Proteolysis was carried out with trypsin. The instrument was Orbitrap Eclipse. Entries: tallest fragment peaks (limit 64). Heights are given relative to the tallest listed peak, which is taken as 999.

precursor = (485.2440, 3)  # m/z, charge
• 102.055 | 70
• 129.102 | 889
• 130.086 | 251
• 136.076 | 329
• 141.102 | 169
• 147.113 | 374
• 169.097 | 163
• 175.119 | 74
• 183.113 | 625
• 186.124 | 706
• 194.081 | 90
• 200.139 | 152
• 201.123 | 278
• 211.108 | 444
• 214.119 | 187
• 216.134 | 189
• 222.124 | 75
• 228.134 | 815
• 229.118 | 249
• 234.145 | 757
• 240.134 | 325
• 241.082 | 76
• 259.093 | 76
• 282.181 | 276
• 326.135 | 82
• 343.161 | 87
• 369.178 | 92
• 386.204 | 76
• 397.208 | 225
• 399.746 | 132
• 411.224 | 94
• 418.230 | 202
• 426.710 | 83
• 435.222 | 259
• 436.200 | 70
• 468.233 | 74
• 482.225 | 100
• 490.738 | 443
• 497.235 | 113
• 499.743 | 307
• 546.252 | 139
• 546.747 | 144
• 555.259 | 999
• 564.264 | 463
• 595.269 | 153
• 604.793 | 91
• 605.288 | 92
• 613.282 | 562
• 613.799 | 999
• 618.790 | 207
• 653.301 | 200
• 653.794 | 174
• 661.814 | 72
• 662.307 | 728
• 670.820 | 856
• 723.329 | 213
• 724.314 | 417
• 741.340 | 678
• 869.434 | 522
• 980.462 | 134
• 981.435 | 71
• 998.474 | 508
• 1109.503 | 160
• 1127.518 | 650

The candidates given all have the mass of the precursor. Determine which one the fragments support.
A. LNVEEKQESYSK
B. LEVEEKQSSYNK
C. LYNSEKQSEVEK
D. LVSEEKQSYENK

Pick A, LNVEEKQESYSK.

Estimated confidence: near certain, 99%
Fragment matches:
m/z 102.055: imm. E
m/z 129.102: y1-H2O
m/z 130.086: y1-NH3
m/z 136.076: imm. Y
m/z 147.113: y1
m/z 186.124: NV-CO internal
m/z 200.139: a2
m/z 201.123: VE-CO internal
m/z 211.108: b2-NH3
m/z 214.119: NV internal
m/z 216.134: y2-H2O
m/z 228.134: b2
m/z 229.118: VE internal
m/z 234.145: y2
m/z 241.082: EE-H2O internal
m/z 259.093: EE internal
m/z 343.161: NVE internal
m/z 386.204: EKQ internal
m/z 397.208: y3
m/z 426.710: y7-NH3^2
m/z 435.222: y7^2
m/z 490.738: y8-H2O^2
m/z 499.743: y8^2
m/z 555.259: y9-H2O^2
m/z 564.264: y9^2
m/z 595.269: y5-H2O
m/z 604.793: y10-H2O^2
m/z 605.288: y10-NH3^2
m/z 613.282: y5
m/z 613.799: y10^2
m/z 661.814: y11-H2O^2
m/z 662.307: y11-NH3^2
m/z 670.820: y11^2
m/z 723.329: y6-H2O
m/z 724.314: y6-NH3
m/z 741.340: y6
m/z 869.434: y7
m/z 980.462: y8-H2O
m/z 998.474: y8
m/z 1109.503: y9-H2O
m/z 1127.518: y9